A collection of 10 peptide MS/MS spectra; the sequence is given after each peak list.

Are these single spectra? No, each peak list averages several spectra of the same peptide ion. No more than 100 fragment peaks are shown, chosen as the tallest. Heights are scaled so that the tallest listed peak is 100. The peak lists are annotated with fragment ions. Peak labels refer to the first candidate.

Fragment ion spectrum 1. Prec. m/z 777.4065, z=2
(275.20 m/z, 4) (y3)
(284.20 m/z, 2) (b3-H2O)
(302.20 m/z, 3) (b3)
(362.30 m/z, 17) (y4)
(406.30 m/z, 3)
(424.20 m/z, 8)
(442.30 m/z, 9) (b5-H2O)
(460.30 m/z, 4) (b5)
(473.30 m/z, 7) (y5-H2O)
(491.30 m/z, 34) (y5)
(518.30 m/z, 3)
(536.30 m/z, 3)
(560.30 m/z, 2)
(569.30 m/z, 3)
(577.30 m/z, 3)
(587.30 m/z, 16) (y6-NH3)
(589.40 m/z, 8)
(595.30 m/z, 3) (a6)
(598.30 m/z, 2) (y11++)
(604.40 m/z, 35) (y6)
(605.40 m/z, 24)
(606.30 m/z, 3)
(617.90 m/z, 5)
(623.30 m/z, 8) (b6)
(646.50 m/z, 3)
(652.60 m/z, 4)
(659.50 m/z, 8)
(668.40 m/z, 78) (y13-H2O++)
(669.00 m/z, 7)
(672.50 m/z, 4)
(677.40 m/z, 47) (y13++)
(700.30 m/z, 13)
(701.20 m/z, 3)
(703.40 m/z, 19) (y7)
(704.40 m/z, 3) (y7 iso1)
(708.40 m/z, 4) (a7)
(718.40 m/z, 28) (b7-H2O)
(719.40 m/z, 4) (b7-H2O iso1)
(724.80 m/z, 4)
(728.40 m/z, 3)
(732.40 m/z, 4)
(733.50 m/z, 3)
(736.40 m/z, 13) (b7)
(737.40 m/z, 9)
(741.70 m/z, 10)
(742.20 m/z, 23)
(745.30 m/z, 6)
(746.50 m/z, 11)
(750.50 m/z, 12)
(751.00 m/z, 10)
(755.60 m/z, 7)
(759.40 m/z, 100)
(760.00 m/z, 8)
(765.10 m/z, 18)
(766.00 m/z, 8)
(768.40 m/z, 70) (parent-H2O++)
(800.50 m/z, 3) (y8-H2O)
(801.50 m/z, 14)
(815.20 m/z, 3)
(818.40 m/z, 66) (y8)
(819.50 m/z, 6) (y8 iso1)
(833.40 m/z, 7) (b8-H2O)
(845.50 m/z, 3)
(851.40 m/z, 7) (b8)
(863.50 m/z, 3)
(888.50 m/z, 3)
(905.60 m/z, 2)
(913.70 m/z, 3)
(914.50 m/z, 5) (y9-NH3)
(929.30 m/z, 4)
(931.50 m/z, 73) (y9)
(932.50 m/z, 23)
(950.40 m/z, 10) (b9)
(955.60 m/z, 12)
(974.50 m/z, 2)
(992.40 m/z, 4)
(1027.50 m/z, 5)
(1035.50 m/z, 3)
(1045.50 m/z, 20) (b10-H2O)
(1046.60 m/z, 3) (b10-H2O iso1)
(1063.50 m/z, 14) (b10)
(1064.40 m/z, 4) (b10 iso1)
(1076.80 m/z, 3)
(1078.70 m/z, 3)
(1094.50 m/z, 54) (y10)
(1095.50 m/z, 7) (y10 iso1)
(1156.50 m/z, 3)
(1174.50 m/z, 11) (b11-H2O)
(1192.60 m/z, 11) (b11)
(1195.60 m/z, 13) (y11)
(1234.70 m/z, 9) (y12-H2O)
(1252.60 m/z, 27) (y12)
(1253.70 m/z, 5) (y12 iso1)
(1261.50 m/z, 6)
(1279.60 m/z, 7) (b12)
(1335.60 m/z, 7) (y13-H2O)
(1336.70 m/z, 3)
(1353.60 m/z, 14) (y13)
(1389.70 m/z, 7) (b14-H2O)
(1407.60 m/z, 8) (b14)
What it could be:
* SLTGTYLDVLESGAK | 0.99
Modified residues: none
Calculated mass: 1552.7985 Da
Bond coverage: 12 of 14
From protein: Fatty acid synthase subunit alpha (fas2, Q10289)
Residues: 614-628

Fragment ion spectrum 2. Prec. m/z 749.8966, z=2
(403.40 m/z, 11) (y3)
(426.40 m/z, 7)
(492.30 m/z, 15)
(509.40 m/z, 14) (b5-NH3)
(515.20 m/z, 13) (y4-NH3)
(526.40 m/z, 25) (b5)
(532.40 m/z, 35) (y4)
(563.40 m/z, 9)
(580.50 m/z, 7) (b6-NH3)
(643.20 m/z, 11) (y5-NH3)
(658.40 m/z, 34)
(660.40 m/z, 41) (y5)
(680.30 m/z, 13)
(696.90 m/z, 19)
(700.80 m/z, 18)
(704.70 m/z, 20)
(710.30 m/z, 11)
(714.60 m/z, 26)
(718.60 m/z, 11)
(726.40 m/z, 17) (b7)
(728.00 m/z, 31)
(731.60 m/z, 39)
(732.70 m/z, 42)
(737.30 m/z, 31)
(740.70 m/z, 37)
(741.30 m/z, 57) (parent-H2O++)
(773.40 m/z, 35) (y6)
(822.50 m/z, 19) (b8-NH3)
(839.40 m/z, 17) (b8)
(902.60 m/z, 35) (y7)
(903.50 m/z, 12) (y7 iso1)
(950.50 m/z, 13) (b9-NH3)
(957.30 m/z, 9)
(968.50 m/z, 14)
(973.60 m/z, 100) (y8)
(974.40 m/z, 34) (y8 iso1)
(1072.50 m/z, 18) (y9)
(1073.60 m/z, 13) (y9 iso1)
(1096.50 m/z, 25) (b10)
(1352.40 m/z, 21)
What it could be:
* LANQVAELQEQQK | 0.99
Modified residues: none
Calculated mass: 1497.7787 Da
Bond coverage: 7 of 12
From protein: Meiotically up-regulated gene 86 protein (mug86, O14201)
Residues: 56-68

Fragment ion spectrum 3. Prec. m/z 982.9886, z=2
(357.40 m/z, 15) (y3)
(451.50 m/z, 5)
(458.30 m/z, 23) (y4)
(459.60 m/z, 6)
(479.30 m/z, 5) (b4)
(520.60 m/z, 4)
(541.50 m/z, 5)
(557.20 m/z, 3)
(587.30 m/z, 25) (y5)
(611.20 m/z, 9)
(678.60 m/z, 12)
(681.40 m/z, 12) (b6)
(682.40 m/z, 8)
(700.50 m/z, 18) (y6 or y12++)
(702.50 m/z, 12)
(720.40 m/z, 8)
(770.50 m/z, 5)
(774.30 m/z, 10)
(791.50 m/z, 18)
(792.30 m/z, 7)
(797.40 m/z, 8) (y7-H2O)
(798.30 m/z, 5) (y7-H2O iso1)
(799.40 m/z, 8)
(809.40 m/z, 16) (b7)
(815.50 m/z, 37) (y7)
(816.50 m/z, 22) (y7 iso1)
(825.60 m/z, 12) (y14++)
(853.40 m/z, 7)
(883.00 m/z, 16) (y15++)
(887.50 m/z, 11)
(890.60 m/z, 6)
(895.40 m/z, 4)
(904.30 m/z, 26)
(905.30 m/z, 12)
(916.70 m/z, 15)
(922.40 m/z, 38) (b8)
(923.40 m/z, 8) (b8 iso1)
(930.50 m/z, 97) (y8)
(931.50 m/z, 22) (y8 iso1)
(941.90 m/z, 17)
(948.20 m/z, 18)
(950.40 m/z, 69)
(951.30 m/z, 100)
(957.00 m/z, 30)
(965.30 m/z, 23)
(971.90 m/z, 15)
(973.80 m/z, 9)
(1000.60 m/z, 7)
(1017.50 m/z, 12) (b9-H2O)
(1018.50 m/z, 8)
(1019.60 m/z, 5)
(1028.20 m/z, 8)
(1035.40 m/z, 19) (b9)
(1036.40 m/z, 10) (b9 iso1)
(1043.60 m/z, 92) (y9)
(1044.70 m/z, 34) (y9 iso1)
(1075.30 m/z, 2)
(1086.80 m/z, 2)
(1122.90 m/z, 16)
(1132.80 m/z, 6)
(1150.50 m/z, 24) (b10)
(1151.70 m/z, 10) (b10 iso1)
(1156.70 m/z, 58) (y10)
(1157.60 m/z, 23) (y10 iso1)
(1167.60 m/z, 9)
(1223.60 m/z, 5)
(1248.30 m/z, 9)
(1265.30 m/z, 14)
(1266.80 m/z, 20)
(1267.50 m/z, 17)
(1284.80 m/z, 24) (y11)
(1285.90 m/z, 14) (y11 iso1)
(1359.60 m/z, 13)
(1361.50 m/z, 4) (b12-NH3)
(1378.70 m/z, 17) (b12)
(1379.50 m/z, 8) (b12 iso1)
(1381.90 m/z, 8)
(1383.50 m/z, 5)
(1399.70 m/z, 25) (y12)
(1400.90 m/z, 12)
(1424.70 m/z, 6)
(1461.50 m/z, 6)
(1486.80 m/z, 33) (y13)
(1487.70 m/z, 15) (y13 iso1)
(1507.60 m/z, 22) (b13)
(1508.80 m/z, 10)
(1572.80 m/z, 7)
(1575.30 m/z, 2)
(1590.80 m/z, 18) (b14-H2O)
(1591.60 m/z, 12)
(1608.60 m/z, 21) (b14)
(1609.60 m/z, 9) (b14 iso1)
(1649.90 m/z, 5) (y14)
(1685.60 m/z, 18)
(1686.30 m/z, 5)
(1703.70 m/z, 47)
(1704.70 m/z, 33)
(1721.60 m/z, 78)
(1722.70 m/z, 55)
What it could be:
* ISDYSDQLLDDLETLPK | 0.99
Modified residues: none
Calculated mass: 1963.9626 Da
Bond coverage: 12 of 16
From protein: Putative leucine--tRNA ligase, mitochondrial (SPAC4G8.09, Q09828)
Residues: 221-237

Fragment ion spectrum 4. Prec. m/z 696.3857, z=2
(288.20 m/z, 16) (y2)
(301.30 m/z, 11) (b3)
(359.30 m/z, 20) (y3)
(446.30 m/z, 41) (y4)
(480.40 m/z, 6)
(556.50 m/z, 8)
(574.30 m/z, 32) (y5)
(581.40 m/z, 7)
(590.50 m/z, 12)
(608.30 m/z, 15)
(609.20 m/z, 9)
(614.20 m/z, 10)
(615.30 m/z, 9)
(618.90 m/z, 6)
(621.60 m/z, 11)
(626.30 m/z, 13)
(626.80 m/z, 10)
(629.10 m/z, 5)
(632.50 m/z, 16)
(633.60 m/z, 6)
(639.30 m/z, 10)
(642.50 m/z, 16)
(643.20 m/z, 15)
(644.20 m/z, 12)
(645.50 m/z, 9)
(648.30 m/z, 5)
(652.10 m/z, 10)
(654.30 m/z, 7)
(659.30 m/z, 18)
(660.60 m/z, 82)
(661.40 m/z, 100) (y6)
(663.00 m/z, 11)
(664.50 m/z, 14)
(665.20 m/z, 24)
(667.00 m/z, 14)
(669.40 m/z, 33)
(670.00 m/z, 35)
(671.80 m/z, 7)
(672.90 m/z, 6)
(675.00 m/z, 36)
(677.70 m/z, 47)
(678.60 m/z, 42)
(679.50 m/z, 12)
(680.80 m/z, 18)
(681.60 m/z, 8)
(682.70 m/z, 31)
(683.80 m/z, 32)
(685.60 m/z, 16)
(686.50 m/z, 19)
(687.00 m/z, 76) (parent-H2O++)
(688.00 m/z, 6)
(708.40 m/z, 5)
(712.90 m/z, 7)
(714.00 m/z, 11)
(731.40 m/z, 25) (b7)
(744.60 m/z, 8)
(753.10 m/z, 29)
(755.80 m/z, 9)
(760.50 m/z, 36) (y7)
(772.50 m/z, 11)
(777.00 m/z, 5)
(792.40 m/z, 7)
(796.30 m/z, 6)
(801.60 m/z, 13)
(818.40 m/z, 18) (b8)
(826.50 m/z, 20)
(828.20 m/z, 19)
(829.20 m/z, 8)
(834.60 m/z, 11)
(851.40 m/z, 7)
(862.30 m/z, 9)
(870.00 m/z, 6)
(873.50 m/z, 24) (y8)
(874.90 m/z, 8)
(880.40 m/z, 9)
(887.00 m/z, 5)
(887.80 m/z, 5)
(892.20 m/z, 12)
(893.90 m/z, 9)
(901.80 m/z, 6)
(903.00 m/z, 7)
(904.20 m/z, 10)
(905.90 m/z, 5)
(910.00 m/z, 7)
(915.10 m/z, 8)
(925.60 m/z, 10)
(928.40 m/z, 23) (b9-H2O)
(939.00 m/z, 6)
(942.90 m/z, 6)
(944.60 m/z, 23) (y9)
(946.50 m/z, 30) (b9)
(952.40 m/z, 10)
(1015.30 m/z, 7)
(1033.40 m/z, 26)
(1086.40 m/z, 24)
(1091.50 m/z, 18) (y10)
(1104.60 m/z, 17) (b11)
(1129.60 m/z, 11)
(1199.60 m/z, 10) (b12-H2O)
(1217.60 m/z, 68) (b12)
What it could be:
* NSVFAIVSQSAIR | 0.99
Modified residues: none
Calculated mass: 1390.7569 Da
Bond coverage: 10 of 12
From protein: Iron-sulfur clusters transporter atm1, mitochondrial (atm1, O14286)
Residues: 184-196

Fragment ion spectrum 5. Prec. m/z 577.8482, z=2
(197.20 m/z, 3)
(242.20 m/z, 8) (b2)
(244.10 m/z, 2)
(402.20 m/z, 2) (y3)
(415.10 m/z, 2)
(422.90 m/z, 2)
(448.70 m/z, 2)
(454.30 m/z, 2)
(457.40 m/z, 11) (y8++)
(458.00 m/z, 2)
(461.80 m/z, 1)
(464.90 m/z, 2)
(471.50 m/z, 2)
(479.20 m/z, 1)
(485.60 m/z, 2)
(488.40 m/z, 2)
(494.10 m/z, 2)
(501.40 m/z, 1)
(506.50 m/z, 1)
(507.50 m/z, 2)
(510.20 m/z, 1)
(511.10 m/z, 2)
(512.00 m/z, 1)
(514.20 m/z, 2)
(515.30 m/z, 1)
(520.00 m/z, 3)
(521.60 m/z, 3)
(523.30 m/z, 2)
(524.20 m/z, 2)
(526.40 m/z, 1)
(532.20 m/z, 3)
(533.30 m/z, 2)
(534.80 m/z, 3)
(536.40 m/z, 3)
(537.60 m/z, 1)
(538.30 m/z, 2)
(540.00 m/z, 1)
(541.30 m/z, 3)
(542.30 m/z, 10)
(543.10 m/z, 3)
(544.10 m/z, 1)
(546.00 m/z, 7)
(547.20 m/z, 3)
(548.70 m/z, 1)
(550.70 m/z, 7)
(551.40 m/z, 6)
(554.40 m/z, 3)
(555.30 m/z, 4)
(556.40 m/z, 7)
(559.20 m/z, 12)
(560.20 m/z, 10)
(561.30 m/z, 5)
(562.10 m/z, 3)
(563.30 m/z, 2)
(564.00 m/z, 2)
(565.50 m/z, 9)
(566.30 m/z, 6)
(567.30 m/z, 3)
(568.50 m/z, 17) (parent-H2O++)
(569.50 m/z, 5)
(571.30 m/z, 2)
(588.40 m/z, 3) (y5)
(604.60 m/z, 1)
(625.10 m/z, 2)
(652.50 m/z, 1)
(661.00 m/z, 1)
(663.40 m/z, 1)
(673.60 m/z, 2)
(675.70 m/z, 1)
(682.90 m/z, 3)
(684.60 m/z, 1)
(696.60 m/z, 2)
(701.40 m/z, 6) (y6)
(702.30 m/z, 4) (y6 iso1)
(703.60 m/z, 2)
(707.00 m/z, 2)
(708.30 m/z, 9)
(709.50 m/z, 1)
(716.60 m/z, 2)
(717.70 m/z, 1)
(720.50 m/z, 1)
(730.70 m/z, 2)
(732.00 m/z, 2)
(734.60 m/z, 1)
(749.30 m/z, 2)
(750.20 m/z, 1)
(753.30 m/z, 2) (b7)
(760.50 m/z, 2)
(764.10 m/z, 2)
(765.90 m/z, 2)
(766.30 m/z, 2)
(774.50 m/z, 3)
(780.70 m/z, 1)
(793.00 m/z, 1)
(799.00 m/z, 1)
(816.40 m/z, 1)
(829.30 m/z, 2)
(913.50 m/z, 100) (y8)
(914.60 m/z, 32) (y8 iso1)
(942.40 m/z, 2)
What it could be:
* LKPDLSVINR | 0.99
Modified residues: none
Calculated mass: 1153.6819 Da
Bond coverage: 4 of 9
From protein: Dihydroorotate dehydrogenase (quinone), mitochondrial (ura3, P32747)
Residues: 163-172

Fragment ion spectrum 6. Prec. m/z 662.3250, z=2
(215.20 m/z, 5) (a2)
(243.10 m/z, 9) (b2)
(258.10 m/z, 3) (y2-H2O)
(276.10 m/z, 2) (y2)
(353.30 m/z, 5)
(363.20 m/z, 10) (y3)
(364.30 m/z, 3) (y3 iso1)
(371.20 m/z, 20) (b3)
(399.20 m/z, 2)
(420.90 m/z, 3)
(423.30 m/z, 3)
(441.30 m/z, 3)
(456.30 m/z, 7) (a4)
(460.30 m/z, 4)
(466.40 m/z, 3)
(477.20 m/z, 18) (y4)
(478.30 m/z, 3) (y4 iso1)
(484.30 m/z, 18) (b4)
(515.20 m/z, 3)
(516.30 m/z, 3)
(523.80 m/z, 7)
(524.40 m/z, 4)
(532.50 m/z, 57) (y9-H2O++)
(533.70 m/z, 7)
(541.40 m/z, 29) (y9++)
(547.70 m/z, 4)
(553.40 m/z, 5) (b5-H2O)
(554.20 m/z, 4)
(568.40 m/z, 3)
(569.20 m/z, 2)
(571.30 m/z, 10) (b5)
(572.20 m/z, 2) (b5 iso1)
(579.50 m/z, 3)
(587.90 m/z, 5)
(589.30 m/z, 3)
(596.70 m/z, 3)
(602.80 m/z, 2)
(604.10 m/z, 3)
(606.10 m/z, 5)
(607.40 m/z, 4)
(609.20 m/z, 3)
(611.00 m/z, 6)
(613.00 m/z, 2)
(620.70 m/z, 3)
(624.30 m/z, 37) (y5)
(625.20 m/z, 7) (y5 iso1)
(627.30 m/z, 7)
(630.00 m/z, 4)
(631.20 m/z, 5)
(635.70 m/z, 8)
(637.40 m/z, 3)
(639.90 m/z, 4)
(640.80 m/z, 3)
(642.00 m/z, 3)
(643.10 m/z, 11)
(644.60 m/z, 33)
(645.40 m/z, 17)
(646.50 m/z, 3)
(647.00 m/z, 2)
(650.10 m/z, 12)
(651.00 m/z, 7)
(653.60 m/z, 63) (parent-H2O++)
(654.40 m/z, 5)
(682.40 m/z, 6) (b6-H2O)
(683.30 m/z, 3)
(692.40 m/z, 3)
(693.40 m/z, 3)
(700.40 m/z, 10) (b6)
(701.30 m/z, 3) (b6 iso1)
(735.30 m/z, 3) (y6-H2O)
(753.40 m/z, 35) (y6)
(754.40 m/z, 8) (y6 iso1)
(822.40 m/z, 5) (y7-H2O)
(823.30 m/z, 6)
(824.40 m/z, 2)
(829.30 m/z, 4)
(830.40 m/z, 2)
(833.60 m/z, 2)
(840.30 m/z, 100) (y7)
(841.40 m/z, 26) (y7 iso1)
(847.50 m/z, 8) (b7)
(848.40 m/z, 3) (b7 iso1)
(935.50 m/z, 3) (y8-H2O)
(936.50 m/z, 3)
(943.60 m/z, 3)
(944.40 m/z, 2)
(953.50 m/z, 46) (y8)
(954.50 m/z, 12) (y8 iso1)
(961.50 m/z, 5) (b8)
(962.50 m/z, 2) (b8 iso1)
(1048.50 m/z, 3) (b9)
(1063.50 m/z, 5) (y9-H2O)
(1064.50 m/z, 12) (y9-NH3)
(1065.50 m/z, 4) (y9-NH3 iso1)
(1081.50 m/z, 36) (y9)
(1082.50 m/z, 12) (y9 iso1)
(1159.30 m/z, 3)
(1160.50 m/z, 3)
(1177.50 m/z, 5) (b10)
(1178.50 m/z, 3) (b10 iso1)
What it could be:
* LEQLSEFNSEK | 0.99
Modified residues: none
Calculated mass: 1322.6354 Da
Bond coverage: 9 of 10
From protein: U3 small nucleolar RNA-associated protein 10 (utp10, O60179)
Residues: 661-671

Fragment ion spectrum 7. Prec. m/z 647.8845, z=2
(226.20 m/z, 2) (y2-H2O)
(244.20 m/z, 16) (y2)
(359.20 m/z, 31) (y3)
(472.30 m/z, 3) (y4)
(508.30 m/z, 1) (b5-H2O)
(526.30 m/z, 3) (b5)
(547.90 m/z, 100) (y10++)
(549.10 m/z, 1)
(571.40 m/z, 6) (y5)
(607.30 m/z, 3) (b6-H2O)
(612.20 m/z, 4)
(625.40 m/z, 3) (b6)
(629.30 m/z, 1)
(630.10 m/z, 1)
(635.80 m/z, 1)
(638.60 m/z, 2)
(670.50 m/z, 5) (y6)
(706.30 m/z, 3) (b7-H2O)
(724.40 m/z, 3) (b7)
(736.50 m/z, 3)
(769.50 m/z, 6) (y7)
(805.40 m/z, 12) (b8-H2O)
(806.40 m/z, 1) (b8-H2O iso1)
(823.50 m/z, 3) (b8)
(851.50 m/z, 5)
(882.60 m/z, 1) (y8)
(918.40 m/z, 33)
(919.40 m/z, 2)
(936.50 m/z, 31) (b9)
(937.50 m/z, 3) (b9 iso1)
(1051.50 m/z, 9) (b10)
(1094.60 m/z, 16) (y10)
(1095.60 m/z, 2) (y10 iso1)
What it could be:
* SLPDIVVVLDPK | 0.99
Modified residues: none
Calculated mass: 1293.7544 Da
Bond coverage: 8 of 11
From protein: Small ribosomal subunit protein uS3 (rps3, O60128)
Residues: 202-213

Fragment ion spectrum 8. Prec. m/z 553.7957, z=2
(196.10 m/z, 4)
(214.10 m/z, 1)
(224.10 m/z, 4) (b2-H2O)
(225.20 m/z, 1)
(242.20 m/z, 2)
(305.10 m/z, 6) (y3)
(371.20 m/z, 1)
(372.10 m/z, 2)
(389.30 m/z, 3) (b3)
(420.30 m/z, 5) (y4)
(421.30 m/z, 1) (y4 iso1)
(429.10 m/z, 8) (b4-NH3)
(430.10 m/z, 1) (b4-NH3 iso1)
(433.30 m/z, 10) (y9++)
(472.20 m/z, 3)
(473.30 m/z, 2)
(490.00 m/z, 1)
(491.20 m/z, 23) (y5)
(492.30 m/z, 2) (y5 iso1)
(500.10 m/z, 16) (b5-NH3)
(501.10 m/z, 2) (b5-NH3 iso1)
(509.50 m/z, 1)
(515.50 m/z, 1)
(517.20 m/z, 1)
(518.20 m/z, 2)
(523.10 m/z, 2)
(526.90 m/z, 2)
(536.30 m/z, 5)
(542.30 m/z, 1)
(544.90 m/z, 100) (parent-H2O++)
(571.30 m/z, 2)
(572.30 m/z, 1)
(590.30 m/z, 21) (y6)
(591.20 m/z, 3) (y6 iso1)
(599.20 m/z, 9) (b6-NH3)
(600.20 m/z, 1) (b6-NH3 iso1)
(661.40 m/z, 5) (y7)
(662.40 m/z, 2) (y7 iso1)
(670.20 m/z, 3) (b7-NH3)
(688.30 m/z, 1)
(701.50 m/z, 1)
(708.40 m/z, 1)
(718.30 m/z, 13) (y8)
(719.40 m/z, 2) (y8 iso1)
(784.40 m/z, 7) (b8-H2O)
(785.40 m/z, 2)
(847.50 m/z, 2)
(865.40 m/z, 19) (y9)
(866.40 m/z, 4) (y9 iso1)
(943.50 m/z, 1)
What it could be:
* QLFGAVADGTK | 0.99
Modified residues: none
Calculated mass: 1105.5768 Da
Bond coverage: 7 of 10
From protein: ATP-dependent RNA helicase ded1 (ded1, O13370)
Residues: 133-143

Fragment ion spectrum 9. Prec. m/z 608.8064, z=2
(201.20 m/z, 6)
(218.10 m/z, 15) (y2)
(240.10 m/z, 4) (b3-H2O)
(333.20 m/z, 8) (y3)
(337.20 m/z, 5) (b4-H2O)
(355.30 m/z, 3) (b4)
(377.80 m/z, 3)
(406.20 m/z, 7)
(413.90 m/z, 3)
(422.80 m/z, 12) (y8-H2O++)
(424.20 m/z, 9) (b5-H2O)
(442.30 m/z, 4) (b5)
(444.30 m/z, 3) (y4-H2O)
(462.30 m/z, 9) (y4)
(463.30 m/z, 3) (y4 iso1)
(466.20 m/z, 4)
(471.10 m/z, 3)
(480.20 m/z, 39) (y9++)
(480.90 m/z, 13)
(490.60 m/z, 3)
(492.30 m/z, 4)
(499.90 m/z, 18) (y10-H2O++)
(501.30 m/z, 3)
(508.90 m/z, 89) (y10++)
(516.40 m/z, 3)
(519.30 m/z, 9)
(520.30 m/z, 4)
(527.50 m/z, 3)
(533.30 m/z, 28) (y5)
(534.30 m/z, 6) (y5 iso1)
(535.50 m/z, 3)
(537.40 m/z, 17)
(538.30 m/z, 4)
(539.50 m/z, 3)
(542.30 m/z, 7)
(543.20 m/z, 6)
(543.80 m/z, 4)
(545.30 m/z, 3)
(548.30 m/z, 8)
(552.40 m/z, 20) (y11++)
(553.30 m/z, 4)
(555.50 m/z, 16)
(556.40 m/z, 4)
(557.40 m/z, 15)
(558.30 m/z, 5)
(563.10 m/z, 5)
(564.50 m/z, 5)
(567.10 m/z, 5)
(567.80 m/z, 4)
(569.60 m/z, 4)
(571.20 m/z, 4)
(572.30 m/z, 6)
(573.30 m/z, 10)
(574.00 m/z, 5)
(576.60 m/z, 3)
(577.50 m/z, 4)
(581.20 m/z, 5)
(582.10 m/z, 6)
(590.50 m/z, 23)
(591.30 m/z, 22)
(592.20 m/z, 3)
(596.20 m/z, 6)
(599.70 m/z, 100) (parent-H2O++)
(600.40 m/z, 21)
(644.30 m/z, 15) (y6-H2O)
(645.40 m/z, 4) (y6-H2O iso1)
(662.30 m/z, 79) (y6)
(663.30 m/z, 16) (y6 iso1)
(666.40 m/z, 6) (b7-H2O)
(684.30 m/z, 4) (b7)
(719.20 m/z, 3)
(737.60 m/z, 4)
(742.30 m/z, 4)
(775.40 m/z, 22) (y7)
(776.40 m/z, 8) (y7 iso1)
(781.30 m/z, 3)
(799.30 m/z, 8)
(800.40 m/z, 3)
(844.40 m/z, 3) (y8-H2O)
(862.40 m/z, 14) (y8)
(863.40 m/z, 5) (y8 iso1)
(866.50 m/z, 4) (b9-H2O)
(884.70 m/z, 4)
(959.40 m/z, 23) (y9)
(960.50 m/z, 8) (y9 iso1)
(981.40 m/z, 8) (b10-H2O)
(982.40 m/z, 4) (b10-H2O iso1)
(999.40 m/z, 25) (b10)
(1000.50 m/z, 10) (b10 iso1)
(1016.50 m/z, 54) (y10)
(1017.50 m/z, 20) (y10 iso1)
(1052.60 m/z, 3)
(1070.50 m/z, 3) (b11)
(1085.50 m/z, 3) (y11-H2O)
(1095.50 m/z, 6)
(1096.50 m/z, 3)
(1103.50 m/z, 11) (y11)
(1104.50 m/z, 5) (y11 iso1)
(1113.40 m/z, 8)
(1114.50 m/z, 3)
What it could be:
* LSGPSIEAEDAK | 0.99
Modified residues: none
Calculated mass: 1215.5983 Da
Bond coverage: 11 of 11
From protein: Eukaryotic translation initiation factor 3 subunit A (tif32, O74760)
Residues: 331-342

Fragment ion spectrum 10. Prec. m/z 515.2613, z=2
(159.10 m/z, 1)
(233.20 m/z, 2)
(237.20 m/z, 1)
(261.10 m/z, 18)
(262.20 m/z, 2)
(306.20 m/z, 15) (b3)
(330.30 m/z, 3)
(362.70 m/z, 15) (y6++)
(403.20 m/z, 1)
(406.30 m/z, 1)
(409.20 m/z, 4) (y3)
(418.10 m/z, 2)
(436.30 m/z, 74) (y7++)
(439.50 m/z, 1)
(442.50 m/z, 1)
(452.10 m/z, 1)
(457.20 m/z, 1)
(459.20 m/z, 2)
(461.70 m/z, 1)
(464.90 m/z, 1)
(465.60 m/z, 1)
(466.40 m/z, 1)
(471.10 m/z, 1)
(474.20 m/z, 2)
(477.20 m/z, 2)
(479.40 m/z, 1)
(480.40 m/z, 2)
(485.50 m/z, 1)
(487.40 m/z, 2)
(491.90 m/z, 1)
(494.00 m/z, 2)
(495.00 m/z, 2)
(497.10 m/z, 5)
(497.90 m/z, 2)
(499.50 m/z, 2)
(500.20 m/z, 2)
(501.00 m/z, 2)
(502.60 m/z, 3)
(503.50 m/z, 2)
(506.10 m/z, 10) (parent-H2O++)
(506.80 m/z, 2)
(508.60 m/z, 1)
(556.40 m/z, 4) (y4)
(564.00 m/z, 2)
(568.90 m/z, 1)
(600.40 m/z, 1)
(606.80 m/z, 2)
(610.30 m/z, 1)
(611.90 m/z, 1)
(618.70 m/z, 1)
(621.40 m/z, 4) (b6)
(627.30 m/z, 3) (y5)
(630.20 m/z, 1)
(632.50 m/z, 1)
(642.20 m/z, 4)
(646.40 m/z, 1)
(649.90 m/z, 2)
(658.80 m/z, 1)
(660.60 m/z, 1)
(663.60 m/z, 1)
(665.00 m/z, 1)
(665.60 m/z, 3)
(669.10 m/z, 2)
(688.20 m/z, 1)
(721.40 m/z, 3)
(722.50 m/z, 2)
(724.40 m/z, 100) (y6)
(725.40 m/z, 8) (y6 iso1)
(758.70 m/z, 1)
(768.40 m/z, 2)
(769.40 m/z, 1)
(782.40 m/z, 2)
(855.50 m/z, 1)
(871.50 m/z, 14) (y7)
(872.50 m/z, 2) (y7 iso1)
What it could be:
* SAFPAFFSR | 0.99
Modified residues: none
Calculated mass: 1028.5080 Da
Bond coverage: 5 of 8
From protein: Pseudouridine-metabolizing bifunctional protein C1861.05 (SPBC1861.05, Q9USY1)
Residues: 223-231

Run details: Biological source: Schizosaccharomyces pombe. The spectra were recorded with CID fragmentation. Expect fragment mass errors of up to 0.5 m/z.